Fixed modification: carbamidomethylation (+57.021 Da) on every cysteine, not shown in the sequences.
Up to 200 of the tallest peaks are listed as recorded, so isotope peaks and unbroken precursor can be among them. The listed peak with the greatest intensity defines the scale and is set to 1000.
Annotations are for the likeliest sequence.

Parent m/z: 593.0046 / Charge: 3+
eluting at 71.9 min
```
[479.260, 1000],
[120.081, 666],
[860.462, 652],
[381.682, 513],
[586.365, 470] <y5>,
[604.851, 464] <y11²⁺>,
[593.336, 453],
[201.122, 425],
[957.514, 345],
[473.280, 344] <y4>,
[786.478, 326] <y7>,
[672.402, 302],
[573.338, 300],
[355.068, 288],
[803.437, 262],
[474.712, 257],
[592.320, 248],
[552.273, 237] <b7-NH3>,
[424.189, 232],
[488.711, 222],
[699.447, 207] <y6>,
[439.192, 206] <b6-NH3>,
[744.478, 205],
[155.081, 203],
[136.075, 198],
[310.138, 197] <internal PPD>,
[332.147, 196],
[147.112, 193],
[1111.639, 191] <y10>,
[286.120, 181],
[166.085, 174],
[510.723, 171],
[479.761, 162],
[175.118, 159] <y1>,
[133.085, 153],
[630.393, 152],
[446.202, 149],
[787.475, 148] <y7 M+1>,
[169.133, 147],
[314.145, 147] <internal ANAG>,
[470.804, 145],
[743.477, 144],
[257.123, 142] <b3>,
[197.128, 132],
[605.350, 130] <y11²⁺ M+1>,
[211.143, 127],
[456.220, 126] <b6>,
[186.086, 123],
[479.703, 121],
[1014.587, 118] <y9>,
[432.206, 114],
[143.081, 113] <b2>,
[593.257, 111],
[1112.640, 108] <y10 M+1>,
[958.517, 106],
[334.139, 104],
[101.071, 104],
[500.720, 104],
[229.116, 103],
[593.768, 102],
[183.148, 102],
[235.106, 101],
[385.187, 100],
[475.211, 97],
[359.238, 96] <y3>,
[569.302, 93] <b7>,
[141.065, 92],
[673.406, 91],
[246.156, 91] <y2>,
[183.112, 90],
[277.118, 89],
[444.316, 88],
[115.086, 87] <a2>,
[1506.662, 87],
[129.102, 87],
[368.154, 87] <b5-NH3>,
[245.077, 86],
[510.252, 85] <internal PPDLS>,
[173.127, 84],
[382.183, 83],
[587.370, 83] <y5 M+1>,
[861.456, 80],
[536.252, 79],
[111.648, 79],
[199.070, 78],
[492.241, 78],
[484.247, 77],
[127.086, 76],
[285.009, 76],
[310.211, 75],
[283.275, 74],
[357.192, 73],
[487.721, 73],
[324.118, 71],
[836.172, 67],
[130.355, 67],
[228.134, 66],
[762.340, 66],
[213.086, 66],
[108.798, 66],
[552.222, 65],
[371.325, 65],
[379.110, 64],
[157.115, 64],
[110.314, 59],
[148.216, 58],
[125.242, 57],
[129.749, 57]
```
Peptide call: AANAGALPPDLSLINLAR
Conf.: high
Molecular formula: C78H133N23O24 | Theoretical neutral mass: 1775.9894 Da | Bonds covered: 13 of 17 | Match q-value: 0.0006 | Protein: Cytochrome c1, heme protein, mitochondrial (LOC116293115, A0A6P8HN16) | Location: 168-185

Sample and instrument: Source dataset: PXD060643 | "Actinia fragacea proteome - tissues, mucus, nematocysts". The origin of the sample is Actinia fragacea. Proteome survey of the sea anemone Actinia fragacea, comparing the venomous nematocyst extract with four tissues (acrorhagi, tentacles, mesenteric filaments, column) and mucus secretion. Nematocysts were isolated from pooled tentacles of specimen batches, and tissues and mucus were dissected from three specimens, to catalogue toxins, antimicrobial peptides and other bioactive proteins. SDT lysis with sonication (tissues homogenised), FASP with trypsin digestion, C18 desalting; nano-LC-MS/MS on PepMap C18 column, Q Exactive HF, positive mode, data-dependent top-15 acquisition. The sample: extract: SDT buffer protein extract, trypsin digest. Proteins were subjected to digestion with trypsin. These spectra were measured on Q Exactive HF.